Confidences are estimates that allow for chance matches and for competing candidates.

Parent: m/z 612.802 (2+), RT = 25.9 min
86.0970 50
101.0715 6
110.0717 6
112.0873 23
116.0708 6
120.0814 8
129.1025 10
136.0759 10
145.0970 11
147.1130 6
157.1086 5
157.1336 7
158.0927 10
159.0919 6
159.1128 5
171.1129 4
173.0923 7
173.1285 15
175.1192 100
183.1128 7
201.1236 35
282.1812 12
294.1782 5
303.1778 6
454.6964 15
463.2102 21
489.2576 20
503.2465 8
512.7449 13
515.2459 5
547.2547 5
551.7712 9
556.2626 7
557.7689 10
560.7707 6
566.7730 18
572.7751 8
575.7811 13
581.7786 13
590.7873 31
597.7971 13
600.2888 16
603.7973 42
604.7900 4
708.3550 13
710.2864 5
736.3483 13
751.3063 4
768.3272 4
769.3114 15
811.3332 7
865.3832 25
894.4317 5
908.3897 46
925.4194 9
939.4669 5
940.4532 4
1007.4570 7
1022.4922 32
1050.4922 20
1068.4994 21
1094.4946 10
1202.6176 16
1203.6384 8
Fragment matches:
175.1192  y1+ +R
303.1778  y2+ +Q
489.2576  y3+ +W
925.4194  y7+
463.2102  y7++
512.7449  y8++ +V
556.2626  y9++ +S
201.1236  b2+ +LS
736.3483  b7+
1050.4922  b9+ +WQ
157.1086  y1-H2O+
158.0927  y1-NH3+
710.2864  y5-NH3+
811.3332  y6-NH3+
908.3897  y7-NH3+
454.6964  y7-NH3++
1007.4570  y8-NH3+
1094.4946  y9-NH3+
547.2547  y9-H2O++
183.1128  b2-H2O+
282.1812  b3-H2O+
173.1285  a2+
708.3550  a7+
1022.4922  a9+
603.7973  parent-H2O++
751.3063  internal-PTSE(+21.98)WQ
86.0970  imm. L/I
101.0715  imm. Q
112.0873  imm. R-NH3
159.0919  imm. W
Proposed peptide: LSVPTSEWQR + a sodium ion in place of a proton (+21.982 Da) (site open)
Assignment confidence: very likely
Measured neutral mass: 1223.589 Da

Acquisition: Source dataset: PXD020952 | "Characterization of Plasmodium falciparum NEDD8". The sample was obtained from Plasmodium falciparum D10. Sample conditions: strain: D10; material: asexual erythrocytic stage parasites (saponin-isolated); treatment: anti-HA immunoprecipitation; medium: RPMI1640-albumax in human erythrocytes; time: asynchronous culture; extract: anti-HA immunoprecipitate, in-gel trypsin digest. Proteins were digested with trypsin. The instrument in this experiment was Q Exactive HF; ions were fragmented by HCD.